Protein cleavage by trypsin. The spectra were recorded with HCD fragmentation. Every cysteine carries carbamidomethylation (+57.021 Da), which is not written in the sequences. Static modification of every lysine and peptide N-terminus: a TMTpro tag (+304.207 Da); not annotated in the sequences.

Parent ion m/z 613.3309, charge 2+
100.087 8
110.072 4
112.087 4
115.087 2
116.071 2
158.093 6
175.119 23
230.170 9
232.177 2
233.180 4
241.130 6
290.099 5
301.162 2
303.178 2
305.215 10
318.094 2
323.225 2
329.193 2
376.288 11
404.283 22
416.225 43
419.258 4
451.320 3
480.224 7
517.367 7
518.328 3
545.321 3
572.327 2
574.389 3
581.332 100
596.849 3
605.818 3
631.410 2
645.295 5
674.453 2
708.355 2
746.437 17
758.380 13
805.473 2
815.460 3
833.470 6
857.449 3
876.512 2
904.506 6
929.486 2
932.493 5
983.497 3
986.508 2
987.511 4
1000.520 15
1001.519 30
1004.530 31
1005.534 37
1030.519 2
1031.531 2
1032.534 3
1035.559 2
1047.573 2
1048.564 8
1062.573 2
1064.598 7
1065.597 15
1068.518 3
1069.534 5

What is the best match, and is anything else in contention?
VLGGDSAM[Oxidation]R (99%)

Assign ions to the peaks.
112.087 -> immonium R-NH3, 158.093 -> y1-NH3, 175.119 -> y1, 305.215 -> whole tag, 329.193 -> y3-CH4SO, 376.288 -> a1, 404.283 -> b1, 416.225 -> y4-CH4SO, 480.224 -> y4, 517.367 -> b2, 574.389 -> b3, 581.332 -> p-CH4SO^2, 631.410 -> b4, 645.295 -> y7-CH4SO, 746.437 -> b5, 758.380 -> y8-CH4SO, 805.473 -> a6, 815.460 -> b6-H2O, 833.470 -> b6, 876.512 -> a7, 904.506 -> b7

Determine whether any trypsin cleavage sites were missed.
Missed sites: 0.

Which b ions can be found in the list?
b1, b2, b3, b4, b5, b6 and b7.

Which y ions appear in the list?
y1 and y4.

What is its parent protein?
Phosphorylated adapter RNA export protein (PHAX, Q9H814, Homo sapiens), residues 34 to 42.